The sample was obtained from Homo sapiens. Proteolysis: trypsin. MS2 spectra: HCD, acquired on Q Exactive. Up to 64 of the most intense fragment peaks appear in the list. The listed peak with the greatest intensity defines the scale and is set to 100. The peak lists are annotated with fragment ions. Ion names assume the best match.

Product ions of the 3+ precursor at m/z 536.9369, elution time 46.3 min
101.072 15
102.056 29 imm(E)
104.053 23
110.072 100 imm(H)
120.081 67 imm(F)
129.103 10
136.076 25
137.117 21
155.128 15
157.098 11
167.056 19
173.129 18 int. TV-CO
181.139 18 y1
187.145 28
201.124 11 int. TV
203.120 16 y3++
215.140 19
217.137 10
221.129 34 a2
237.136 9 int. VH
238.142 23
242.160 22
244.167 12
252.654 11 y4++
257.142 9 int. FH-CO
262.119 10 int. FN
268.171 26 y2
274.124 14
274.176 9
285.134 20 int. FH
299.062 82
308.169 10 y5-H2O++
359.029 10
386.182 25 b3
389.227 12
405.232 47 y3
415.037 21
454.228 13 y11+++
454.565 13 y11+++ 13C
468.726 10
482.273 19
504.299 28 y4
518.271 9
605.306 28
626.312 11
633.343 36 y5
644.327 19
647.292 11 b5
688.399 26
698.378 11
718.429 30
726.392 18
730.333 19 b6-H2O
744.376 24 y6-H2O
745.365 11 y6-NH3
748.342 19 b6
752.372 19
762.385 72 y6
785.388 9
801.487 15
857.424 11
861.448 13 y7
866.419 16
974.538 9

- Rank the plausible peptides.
  TFHFNTVEEVHSR[Label:13C(6)] [99%]